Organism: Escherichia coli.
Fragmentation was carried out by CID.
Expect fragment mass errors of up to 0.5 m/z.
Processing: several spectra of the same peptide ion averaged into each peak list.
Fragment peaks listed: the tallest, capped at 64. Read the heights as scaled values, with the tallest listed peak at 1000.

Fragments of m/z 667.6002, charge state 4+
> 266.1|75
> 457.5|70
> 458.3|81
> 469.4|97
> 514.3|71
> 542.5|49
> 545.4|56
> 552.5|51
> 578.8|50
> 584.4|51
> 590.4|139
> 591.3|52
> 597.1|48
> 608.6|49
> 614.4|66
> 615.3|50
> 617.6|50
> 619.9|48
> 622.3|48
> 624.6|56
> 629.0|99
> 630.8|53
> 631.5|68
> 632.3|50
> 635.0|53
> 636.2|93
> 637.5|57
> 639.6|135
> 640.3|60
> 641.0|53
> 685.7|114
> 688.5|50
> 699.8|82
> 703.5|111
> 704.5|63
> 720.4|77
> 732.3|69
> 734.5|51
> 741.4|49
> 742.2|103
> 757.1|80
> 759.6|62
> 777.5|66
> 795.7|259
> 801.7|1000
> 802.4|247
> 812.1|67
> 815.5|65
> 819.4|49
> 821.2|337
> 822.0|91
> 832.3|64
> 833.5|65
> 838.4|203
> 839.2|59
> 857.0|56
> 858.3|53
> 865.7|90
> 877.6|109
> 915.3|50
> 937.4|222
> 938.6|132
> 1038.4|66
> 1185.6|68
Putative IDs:
1. HQPEIATHLGADVIFTPHLGNFPR (near certain)
Modified residues: none; Theoretical neutral mass: 2666.3718 Da; Matched intensity: 48%; Bond coverage: 12 of 23; Protein's organism: Escherichia coli
Peaks accounted for: 590.4 -> y5, 703.5 -> y6, 937.4 -> y8, 469.4 -> y8(2+), 1185.6 -> y10, 699.8 -> y12(2+), 757.1 -> y13(2+), 821.2 -> y15(2+), 877.6 -> y16(2+), 801.7 -> y22(3+), 266.1 -> b2, 777.5 -> b7, 636.2 -> b12(2+), 685.7 -> b13(2+), 742.2 -> b14(2+), 815.5 -> b15(2+), 591.3 -> y5+i, 704.5 -> y6+i, 938.6 -> y8+i